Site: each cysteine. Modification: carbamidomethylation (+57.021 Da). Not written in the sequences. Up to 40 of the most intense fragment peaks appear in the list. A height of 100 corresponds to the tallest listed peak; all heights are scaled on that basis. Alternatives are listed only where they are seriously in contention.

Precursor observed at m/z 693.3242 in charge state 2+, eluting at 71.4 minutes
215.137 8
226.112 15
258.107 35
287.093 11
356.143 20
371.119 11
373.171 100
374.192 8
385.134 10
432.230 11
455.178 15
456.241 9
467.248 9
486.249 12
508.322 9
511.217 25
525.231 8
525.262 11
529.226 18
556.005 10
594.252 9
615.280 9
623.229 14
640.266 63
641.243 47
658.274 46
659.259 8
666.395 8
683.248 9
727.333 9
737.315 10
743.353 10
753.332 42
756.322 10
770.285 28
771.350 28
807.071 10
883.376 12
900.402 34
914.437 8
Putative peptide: EIDNGEIEIPQE
Confidence: confident, 99%
PTMs: none
Mass error: -1.4 ppm
Matched intensity: 68%
Bond coverage: 6 of 11
From protein: Large ribosomal subunit protein uL11A (rpl1201, P0CT83)
Organism: Schizosaccharomyces pombe
Observed mass: 1384.634 Da
Annotated peaks: y3 373.171 | y4 486.249 | y8 914.437 | b5 529.226 | b6 658.274 | b7 771.350 | b8 900.402 | y2-H2O 258.107 | y3-NH3 356.143 | b4-NH3 455.178 | b5-H2O 511.217 | b6-H2O 640.266 | b6-NH3 641.243 | b7-H2O 753.332 | b8-NH3 883.376 | a2 215.137 | a7 743.353

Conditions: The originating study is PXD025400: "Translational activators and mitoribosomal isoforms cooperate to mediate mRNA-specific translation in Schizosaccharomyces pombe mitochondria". The sample originates from Schizosaccharomyces pombe 927. Proteins were cut into peptides with trypsin. What were the spectra measured on? timsTOF Pro.